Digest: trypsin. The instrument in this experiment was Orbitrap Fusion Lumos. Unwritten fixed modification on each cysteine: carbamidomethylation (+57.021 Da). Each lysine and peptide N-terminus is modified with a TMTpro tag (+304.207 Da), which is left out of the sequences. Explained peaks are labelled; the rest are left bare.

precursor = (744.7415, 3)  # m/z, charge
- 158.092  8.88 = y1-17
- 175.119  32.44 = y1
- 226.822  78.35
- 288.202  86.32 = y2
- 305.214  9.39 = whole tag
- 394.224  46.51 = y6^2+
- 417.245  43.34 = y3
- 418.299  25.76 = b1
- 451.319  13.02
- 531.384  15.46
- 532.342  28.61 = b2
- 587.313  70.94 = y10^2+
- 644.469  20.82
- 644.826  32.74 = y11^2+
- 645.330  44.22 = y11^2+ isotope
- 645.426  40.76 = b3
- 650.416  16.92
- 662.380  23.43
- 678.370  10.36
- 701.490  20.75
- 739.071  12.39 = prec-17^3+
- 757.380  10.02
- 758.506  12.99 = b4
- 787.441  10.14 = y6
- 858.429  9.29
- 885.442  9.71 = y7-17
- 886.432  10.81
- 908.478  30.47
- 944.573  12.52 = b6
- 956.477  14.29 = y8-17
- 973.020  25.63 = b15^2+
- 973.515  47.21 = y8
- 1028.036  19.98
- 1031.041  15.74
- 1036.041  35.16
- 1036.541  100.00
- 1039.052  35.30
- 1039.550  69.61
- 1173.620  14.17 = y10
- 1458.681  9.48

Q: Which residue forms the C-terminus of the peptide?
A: Arginine, i.e. R.

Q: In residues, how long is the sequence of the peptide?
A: Its length is 17 residues.

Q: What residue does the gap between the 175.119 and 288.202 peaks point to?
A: It works out to 113.083, which fits leucine or isoleucine (L/I) (residue mass 113.084).

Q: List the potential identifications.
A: LNLLADDSLADRVDEIR, probability 99%

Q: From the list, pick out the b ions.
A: b1, b2, b3, b4, b6 and b15.